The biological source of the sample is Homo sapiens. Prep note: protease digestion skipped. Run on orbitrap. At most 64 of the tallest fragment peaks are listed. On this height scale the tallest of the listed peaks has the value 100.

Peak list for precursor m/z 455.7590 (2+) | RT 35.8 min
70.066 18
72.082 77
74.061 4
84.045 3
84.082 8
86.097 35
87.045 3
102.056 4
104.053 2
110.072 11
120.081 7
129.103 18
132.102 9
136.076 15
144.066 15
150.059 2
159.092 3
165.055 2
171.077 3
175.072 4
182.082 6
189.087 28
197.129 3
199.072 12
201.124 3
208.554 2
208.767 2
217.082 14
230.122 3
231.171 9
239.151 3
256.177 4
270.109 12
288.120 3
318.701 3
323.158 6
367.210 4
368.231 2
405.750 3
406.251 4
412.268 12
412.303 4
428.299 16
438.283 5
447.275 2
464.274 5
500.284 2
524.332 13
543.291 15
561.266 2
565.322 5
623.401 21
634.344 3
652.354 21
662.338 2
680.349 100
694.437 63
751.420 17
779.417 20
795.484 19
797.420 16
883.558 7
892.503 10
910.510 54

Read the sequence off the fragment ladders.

A neutral mass of 909.503 Da follows from the precursor at m/z 455.7590 with charge 2+.

Take water plus a proton (19.018) as the start and read the y series from the C-terminus:
y1 132.102: +113.084 = L/I
y2 231.171: +99.069 = V
y3 368.231: +137.060 = H
y4 524.332: +156.101 = R
y5 623.401: +99.069 = V
y6 694.437: +71.036 = A
y7 795.484: +101.047 = T
Going from the last y ion to the whole peptide (MH+): 115.03 = D

Beginning at a proton (1.007), read the b ions from the N-terminus:
b2 217.082: +216.075 = maybe C + L/I, or D + T, or E + S; order not shown
b3 288.120: +71.038 = A
b5 543.291: +255.171 = maybe R + V; order not shown
b6 680.349: +137.058 = H
b7 779.417: +99.068 = V
Gap from the last b ion to MH+ - H2O: 113.08 = L/I

For the matched peptide, DTAVRHVL, the calculated mass is 909.503 Da. Caveat: nothing in these steps tells L from I.

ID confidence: confident, 99%
Annotated peaks:
132.102,y1 +L
231.171,y2 +V
368.231,y3 +H
524.332,y4 +R
623.401,y5 +V
694.437,y6 +A
795.484,y7 +T
217.082,b2 +DT
288.120,b3 +A
543.291,b5 +VR
680.349,b6 +H
779.417,b7 +V
199.072,b2-H2O
270.109,b3-H2O
662.338,b6-H2O
189.087,a2
652.354,a6
751.420,a7
910.510,precursor
256.177,VR internal
464.274,AVRH internal
72.082,imm V
74.061,imm T
86.097,imm L/I
110.072,imm H